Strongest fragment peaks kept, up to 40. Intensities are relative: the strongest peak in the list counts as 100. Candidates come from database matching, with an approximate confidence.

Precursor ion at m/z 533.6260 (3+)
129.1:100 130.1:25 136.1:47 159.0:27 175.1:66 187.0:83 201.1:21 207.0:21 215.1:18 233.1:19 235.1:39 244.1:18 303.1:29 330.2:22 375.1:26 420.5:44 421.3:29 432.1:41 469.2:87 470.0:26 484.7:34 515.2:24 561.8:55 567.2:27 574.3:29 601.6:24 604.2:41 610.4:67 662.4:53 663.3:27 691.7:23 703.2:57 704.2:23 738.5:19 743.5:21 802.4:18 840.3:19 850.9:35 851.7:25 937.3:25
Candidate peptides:
#1 ISFAKDPHVTQISR: confident
PTMs: none
Chemical formula: C71H115N21O21
Matched intensity: 38%
Source protein: THAP-type domain-containing protein (thap4.S, A0A974CUM3)
Protein positions: 445-458
Taxon: Xenopus laevis
Neutral mass: 1597.856 Da
Order not fixed by the main ion series: F3-D6, T10-Q11, I12-S13
Explained peaks: 175.1 (y1), 201.1 (b2), 244.1 (y2-H2O), 330.2 (b3-H2O), 375.1 (y3), 420.5 (y7²⁺), 469.2 (y8²⁺), 604.2 (y5), 662.4 (b6), 663.3 (b6 isotope), 703.2 (y6), 704.2 (y6 isotope), 743.5 (y13²⁺), 840.3 (y7), 937.3 (y8)

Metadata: Taxonomy: Xenopus laevis. Recorded for this sample: material: egg extract; extract: biotinylated H3.3 N-terminal tail peptide pull-down, streptavidin beads. Digestion enzyme: trypsin. The measurements used Orbitrap Fusion as the mass spectrometer and HCD for fragmentation. Fragment m/z values are accurate only to about 0.5.